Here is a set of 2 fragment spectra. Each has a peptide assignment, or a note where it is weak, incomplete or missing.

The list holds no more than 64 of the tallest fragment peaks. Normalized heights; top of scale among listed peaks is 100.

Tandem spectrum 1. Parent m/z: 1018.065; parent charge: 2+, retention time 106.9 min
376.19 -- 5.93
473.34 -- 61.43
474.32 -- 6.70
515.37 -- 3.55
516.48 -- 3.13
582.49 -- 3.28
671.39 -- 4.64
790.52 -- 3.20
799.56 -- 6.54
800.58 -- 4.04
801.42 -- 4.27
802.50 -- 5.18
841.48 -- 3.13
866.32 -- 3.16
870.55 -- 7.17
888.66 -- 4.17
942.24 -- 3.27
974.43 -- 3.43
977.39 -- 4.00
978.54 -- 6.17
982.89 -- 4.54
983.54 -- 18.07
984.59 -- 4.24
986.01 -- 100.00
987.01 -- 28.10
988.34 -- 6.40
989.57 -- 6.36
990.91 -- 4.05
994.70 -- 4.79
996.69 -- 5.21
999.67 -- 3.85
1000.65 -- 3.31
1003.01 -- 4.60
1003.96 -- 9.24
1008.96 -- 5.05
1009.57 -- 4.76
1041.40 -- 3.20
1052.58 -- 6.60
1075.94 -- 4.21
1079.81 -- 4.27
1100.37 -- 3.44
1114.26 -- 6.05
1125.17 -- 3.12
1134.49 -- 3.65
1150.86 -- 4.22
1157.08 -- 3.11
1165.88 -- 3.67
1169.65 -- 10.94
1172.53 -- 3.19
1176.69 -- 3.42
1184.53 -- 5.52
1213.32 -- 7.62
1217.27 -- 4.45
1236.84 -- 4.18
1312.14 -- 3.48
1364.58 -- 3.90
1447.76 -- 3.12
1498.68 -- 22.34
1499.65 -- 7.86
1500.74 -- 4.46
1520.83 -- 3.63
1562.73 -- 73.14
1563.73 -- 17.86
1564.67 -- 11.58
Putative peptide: (tmt)-INTLQAIWM(ox)MDPK(tmt)
How sure: 0.70
Close rivals: (tmt)-INTLQAIWMM(ox)DPK(tmt), probability 0.30
Same sequence; the site is what is uncertain.
What each peak is (top candidate):
mz,ion
1562.73,b_11
473.34,y_2
983.54,b_7
1563.73,b_11 13C
1169.65,b_8
870.55,b_6
474.32,y_2 13C
1052.58,y_6
799.56,b_5
376.19,y_1
671.39,b_4
984.59,b_7 13C
800.58,b_5 13C
1364.58,y_9
866.32,y_5
1447.76,b_10

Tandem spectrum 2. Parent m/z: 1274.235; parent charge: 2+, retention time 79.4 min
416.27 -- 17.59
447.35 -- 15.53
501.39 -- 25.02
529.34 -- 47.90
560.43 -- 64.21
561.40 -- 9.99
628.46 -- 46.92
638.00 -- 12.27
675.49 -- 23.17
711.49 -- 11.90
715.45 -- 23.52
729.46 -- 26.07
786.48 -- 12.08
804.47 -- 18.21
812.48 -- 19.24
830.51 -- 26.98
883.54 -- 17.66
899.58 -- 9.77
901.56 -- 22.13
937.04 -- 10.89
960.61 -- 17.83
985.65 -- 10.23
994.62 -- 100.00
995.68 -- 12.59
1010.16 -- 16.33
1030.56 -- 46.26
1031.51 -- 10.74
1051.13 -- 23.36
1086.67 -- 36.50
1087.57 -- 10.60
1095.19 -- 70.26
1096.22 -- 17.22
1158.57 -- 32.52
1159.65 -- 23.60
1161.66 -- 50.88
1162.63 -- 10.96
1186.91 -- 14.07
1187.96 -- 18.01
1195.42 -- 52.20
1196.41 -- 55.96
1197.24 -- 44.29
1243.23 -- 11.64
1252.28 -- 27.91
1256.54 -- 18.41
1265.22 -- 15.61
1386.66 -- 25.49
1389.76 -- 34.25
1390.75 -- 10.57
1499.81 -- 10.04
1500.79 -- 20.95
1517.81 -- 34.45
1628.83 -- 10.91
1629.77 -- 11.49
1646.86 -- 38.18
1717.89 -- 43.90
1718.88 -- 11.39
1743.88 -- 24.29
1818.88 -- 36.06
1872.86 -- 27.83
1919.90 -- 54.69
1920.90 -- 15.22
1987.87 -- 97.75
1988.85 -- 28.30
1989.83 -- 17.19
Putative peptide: (tmt)-EGIVTTAEQDIK(tmt)EDIAK(tmt)
How sure: 0.99
Close rivals: none
Matched intensity: 81%
What each peak is:
mz,ion
994.62,b_14 2+
1987.87,b_14
1095.19,y_16 2+
560.43,y_3
1919.90,y_13
1161.66,y_6
529.34,b_3
628.46,b_4
1030.56,b_8
1717.89,y_11
1646.86,y_10
1086.67,b_16 2+
1818.88,y_12
1517.81,y_9
1389.76,y_8
1158.57,b_9
1988.85,b_14 13C
1872.86,b_13
830.51,b_6
729.46,b_5
1386.66,b_11
501.39,a_3
1743.88,b_12
1159.65,b_9 13C
1051.13,b_15 2+
675.49,y_4
901.56,b_7
1500.79,y_9-NH3
812.48,b_6-H2O
1256.54,b_10-NH3
804.47,y_5
960.61,y_13 2+
883.54,b_7-H2O
416.27,b_2
1010.16,y_14 2+
1265.22,prec-H2O 2+
447.35,y_2
1920.90,y_13 13C
786.48,y_5-H2O
711.49,b_5-H2O
1629.77,y_10-H2O 13C
1718.88,y_11 13C
1162.63,y_6 13C
1628.83,y_10-H2O
937.04,b_13 2+
1031.51,b_8 13C
1390.75,y_8 13C
1499.81,y_9-H2O
561.40,y_3 13C

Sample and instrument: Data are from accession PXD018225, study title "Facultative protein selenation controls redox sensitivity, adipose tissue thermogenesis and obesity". Source organism: Mus musculus. Enzyme: trypsin. Data were collected with CID fragmentation on LTQ Orbitrap Velos. Fragments were measured at unit resolution, so match them within 0.5 m/z.